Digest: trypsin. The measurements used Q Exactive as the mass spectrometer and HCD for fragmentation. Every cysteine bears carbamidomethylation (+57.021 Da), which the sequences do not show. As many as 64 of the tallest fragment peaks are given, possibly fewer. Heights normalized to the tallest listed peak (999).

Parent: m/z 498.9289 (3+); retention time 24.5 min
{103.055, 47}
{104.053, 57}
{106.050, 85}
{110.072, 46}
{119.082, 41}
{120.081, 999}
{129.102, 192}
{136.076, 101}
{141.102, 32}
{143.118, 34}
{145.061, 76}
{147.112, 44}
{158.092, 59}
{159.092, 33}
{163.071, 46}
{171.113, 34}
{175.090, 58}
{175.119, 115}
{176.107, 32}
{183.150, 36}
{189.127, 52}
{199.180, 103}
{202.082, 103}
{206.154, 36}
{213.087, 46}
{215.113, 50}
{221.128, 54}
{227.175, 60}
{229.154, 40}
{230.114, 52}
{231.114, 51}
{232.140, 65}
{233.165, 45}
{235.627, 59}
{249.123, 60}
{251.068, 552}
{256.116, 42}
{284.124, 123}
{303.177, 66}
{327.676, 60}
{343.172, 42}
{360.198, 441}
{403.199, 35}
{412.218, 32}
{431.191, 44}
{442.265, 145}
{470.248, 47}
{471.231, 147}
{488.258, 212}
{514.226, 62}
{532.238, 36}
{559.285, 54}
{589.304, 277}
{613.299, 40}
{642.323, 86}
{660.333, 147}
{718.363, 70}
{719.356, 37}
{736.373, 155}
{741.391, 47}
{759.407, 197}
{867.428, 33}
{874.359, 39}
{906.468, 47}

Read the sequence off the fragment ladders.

The neutral mass calculated from the precursor m/z 498.9289 and charge 3+ is 1493.765 Da.

y ladder from the C-terminus, baseline water + proton = 19.018:
y1 175.119: +156.101 = R
y2 232.140: +57.021 = G
y3 303.177: +71.037 = A
y4 360.198: +57.021 = G
y5 488.258: +128.060 = Q
y6 589.304: +101.046 = T
y7 736.373: +147.069 = F
From the final y ion to the full peptide (MH+): 758.40 = an unassigned stretch

b ions, from the N-terminus, starting at a proton (1.007):
b(n) 412.218: +411.211 = an unassigned stretch
b(n) 559.285: +147.067 = F
b(n) 660.333: +101.048 = T
b(n) 759.407: +99.074 = V
b(n) 906.468: +147.061 = F

Together the steps give {411.211}FTVFTQGAGR, with each open stretch written as its mass.

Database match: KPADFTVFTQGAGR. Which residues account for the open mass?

- KPAD: calculated 411.212, observed 411.211
Total: 1493.763 Da calculated, 1493.765 Da from the precursor.

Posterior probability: 99%
Labelled peaks:
immonium F 120.08
y4 360.20
y6 589.30
y5 488.26
b7 759.41
y7 736.37
b6 660.33
y5-NH3 471.23
int(PAD) 284.12
y1 175.12
b6-H2O 642.32
y7-H2O 718.36
y3 303.18
y2 232.14
int(FT) 249.12
y1-NH3 158.09
b5 559.29
int(FT-CO) 221.13
int(TQ) 230.11
int(FT-H2O) 231.11
y2-NH3 215.11
b7-H2O 741.39
b8 906.47
int(PADF) 431.19
y4-NH3 343.17
int(PADFT) 532.24
b4 412.22